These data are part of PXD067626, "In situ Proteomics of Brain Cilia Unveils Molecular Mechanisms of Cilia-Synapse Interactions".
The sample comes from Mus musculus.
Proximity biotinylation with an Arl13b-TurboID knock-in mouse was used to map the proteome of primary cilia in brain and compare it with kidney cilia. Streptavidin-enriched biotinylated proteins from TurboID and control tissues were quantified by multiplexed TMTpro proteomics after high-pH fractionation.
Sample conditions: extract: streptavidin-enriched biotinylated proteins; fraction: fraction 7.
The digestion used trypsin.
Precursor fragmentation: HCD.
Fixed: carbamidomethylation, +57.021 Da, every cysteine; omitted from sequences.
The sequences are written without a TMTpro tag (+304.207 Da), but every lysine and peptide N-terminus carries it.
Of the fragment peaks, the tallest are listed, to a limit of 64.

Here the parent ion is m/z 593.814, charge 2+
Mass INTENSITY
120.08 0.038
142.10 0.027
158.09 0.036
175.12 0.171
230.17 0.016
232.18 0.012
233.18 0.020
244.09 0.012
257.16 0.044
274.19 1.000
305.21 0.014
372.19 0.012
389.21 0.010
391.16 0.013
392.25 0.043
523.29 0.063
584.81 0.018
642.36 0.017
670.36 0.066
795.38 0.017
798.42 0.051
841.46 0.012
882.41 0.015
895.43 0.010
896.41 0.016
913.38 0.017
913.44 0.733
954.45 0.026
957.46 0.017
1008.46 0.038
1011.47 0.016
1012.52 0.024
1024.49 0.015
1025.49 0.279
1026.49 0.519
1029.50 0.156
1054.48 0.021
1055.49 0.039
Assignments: 274.19: y2+, 913.44: b5+, 175.12: y1+, 670.36: b3+, 523.29: b2+, 798.42: b4+, 257.16: y2-NH3+, 392.25: b1+, 120.08: imm F, 158.09: y1-NH3+, 1012.52: b6+, 584.81: precursor-H2O++, 795.38: y6+, 642.36: a3+, 896.41: b5-NH3+, 305.21: cleaved tag, 391.16: int(FQD), 372.19: y3-NH3+, 244.09: int(QD), 389.21: y3+, 895.43: b5-H2O+
Peptide: SMFQDVR
Est. probability: 0.99
Chemical formula: C45[13C]7H84N12[15N]2O15S
Bond coverage: 6 of 6
From protein: Cytosolic purine 5'-nucleotidase (Nt5c2, Q3V1L4)
Location: 196-202
Neutral mass: 1185.613 Da
Order not fixed by the main ion series: none